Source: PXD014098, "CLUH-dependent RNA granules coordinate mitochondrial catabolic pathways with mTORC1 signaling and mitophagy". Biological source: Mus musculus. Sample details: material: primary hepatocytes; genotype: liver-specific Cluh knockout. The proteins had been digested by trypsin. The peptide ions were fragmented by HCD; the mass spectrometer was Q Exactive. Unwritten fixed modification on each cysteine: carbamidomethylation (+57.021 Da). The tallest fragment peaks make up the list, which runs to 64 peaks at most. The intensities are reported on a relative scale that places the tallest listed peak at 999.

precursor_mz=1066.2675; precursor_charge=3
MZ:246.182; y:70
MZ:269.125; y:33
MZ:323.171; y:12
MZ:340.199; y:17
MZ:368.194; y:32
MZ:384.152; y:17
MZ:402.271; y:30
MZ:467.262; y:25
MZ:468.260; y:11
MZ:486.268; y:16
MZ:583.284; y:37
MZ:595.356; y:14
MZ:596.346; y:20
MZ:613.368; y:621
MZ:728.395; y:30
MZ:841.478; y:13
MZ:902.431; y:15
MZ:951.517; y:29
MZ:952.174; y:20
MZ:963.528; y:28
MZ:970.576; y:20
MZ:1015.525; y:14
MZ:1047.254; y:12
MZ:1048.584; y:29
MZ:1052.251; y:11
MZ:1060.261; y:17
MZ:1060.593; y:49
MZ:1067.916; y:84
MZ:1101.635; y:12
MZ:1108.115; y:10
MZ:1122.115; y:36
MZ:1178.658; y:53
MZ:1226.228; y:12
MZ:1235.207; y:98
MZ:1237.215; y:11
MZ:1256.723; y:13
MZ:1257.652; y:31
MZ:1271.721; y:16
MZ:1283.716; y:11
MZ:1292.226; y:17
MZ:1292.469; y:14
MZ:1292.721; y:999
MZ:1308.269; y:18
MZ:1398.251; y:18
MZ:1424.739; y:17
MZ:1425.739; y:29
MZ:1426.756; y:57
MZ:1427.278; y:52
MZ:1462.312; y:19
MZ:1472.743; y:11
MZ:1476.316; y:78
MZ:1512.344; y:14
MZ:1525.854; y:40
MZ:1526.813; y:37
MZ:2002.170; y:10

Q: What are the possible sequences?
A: (-17.03)-QISRDYGVLLESAGIALRGLFIIDPNGVVK, 0.99

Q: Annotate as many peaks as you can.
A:
246.182: y2
269.125: int. PNG
368.194: int. PNGV
384.152: int. DPNG
402.271: y4
467.262: int. PNGVV
468.260: b4
583.284: b5
596.346: y6-NH3
613.368: y6
728.395: y7
841.478: y8
902.431: b8
963.528: b18++
970.576: y19++
1015.525: b9
1048.584: b20++
1060.261: precursor-H2O+++
1060.593: precursor-NH3+++
1101.635: y10
1122.115: b21++
1178.658: b22++
1226.228: y24++
1235.207: b23++
1257.652: b11
1283.716: b24-H2O++
1292.721: b24++
1398.251: b26++
1426.756: b27++
1472.743: b14
1476.316: b28++
1525.854: b29++

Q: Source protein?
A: Thioredoxin-dependent peroxide reductase, mitochondrial (Prdx3, P20108), residues 168 to 197.